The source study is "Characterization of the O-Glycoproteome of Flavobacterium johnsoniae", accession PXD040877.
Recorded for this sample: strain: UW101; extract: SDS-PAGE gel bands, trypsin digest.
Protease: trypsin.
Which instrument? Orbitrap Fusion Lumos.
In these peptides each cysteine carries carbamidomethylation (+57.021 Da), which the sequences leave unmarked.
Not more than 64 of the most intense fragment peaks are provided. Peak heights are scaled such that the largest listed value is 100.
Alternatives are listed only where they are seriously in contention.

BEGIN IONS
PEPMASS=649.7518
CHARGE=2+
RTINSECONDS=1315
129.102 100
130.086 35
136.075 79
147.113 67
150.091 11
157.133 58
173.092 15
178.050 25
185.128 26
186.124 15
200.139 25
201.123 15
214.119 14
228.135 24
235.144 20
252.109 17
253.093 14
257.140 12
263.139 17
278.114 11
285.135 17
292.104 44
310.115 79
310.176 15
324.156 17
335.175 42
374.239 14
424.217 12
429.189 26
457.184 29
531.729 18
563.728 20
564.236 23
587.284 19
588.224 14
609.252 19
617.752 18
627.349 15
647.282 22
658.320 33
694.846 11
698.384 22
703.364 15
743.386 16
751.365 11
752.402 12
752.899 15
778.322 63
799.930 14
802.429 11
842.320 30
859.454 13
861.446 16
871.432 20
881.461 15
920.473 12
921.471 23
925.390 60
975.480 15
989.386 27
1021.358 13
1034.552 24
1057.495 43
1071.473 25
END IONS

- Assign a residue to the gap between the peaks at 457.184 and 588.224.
  With a residue mass of 131.040, methionine (M) matches the gap of 131.040.

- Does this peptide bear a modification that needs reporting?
  Yes, oxidation on M6.

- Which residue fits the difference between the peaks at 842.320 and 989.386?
  The two peaks differ by 147.066; this matches phenylalanine (F), residue mass 147.068.

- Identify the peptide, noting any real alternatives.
  GDHFMM[Oxidation]NDGMK 90% or GDHFM[Oxidation]MNDGMK 5%
The site of the modification is ambiguous.

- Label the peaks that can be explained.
  129.102: y1-H2O+; 130.086: y1-NH3+; 147.113: y1+; 292.104: b3-H2O+; 310.115: b3+; 335.175: y3+; 429.189: a4+; 457.184: b4+; 531.729: y9-CH4SO++; 563.728: y9++; 588.224: b5+; 617.752: precursor-CH4SO++; 647.282: y6-CH4SO+; 778.322: y7-CH4SO+; 842.320: y7+; 925.390: y8-CH4SO+; 989.386: y8+; 1021.358: b9+

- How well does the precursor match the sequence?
  That is an error of +0.1 ppm, since the calculated m/z is 649.7518.

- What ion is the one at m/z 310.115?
  The identity of the m/z 310.115 peak is b3+: the first 3 residues (GDH), charge 1+.

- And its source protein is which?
  Alkyl hydroperoxide reductase/ Thiol specific antioxidant/ Mal allergen (Fjoh_3503, A5FE43), residues 109 to 119.